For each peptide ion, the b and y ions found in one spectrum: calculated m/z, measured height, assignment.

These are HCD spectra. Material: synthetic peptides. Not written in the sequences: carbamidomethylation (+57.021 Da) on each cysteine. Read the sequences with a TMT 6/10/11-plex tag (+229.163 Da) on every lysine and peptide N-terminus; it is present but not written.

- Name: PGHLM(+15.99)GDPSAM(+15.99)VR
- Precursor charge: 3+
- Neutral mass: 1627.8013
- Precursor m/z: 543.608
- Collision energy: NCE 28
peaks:
175.119,38[y1] 261.155,226[b3++] 317.697,264[b4++]
338.676,207[y6++] 384.244,38[b2] 391.215,358[b5++]
419.726,75[b6++] 477.239,999[b7++] 492.260,38[y4]
498.218,38[y9++] 521.303,415[b3] 554.760,94[y10++]
579.292,38[y5] 604.800,19[b10++] 634.387,75[b4]
676.345,509[y6] 791.372,19[y7] 848.393,113[y8]
953.471,38[b7] 995.428,38[y9]
$$$$

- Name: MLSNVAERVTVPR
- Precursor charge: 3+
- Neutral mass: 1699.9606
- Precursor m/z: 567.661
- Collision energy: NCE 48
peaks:
175.119,899[y1] 186.124,130[y3++] 272.172,599[y2]
361.211,979[b1] 364.232,60[y6++] 371.240,130[y3]
464.272,20[y8++] 472.288,280[y4] 474.295,699[b2]
561.327,669[b3] 565.813,140[b8++] 571.356,250[y5]
614.344,40[y11++] 615.347,30[b9++] 665.871,20[b10++]
670.886,10[y12++] 675.370,999[b4] 774.438,210[b5]
845.475,110[b6] 974.518,90[b7] 1130.619,30[b8]
1227.680,20[y11]
$$$$

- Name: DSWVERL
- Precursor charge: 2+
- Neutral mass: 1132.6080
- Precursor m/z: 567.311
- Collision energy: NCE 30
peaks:
132.102,100[y1] 288.203,619[y2] 345.197,599[b1]
417.246,50[y3] 432.229,140[b2] 501.764,999[b6++]
516.314,70[y4] 618.308,529[b3] 702.393,100[y5]
717.377,569[b4] 789.425,470[y6] 846.419,559[b5]
$$$$

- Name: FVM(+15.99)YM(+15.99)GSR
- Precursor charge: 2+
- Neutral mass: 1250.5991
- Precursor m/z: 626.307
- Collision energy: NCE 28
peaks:
175.119,708[y1] 262.151,125[y2] 319.172,270[y3]
377.239,999[b1] 476.307,677[b2] 623.342,468[b3]
629.271,166[y5] 776.307,125[y6] 786.406,291[b4]
875.375,260[y7] 933.441,219[b5] 1077.495,156[b7]
$$$$

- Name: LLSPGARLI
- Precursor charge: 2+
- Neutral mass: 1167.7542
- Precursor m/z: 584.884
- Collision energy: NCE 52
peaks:
132.102,60[y1] 245.186,100[y2] 343.254,999[b1]
401.287,40[y3] 456.338,509[b2] 462.795,10[b7++]
529.346,20[y5] 543.370,490[b3] 626.398,90[y6]
697.445,160[b5] 713.430,90[y7] 768.482,30[b6]
826.515,50[y8]
$$$$

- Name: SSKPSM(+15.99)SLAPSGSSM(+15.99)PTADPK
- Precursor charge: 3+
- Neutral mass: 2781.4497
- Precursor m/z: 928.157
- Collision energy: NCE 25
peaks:
381.250,20[b3++] 429.250,70[y6++] 473.328,999[y2]
502.768,20[y7++] 546.810,20[b6++] 588.355,50[y3]
590.326,20[b7++] 618.311,10[y10++] 646.868,120[b8++]
659.393,30[y4] 682.386,509[b9++] 710.353,320[y12++]
730.913,20[b10++] 745.872,50[y13++] 760.440,20[y5]
761.492,40[b3] 774.429,50[b11++] 802.940,40[b12++]
846.456,70[b13++] 857.493,290[y6] 889.972,70[b14++]
963.489,310[b15++] 1004.528,30[y7] 1011.490,20[y18++]
1012.016,20[b16++] 1062.540,30[b17++] 1091.560,60[y8]
1098.058,40[b18++] 1155.572,619[b19++] 1178.592,10[y9]
1179.644,10[b7] 1235.614,20[y10] 1292.728,50[b8]
1363.766,150[b9] 1419.699,120[y12] 1490.736,20[y13]
$$$$

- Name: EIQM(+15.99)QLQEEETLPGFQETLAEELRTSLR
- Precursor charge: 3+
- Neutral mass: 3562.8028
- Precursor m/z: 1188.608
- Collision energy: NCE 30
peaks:
175.119,351[y1] 359.213,500[b1] 373.238,324[y6++]
375.235,67[y3] 437.759,270[y7++] 472.297,257[b2]
476.283,149[y4] 537.799,108[y9++] 600.355,283[b3]
644.865,324[y11++] 747.391,81[b4] 773.415,135[y13++]
875.449,189[b5] 923.987,999[y16++] 980.529,162[y17++]
988.534,270[b6] 1031.052,297[y18++] 1095.574,243[y19++]
1116.592,162[b7] 1160.095,283[y20++] 1224.616,203[y21++]
1288.646,162[y22++] 1345.188,135[y23++] 1546.764,122[y26++]
1717.852,108[b12]
$$$$

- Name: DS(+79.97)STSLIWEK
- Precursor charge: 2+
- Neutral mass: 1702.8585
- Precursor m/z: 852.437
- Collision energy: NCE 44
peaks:
345.197,679[b1] 376.276,999[y1] 505.318,390[y2]
691.398,470[y3] 804.482,140[y4]
$$$$

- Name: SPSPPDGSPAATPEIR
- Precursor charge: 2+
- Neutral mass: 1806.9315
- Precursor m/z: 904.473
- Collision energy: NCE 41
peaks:
175.119,549[y1] 288.203,819[y2] 317.202,979[b1]
414.255,50[b2] 417.246,20[y3] 427.740,20[y8++]
501.287,529[b3] 514.298,350[y4] 605.807,30[y12++]
615.346,90[y5] 654.333,190[y13++] 686.383,110[y6]
757.420,70[y7] 810.419,260[b6] 854.473,440[y8]
867.441,60[b7] 941.505,70[y9] 954.473,290[b8]
998.527,999[y10] 1113.553,120[y11] 1122.563,30[b10]
1193.600,40[b11] 1210.606,210[y12] 1307.659,150[y13]
1394.691,50[y14] 1491.744,130[y15] 1633.827,20[b15]
$$$$

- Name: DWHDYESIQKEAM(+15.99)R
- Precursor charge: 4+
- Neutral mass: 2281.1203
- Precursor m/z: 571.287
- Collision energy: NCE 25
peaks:
175.119,90[y1] 334.671,400[b3++] 345.197,629[b1]
392.185,999[b4++] 393.191,100[y3] 440.250,50[y5++]
473.716,300[b5++] 504.279,160[y6++] 522.234,20[y4]
531.276,60[b2] 538.238,340[b6++] 538.938,20[y11+++]
560.821,110[y7++] 581.754,100[b7++] 584.624,70[y12+++]
587.638,70[b10+++] 604.337,509[y8++] 630.653,110[b11+++]
638.296,20[b8++] 646.651,789[y13+++] 654.332,30[b12+++]
668.335,90[b3] 668.858,480[y9++] 702.325,20[b9++]
703.344,30[b13+++] 750.390,609[y10++] 783.362,30[b4]
807.903,689[y11++]
$$$$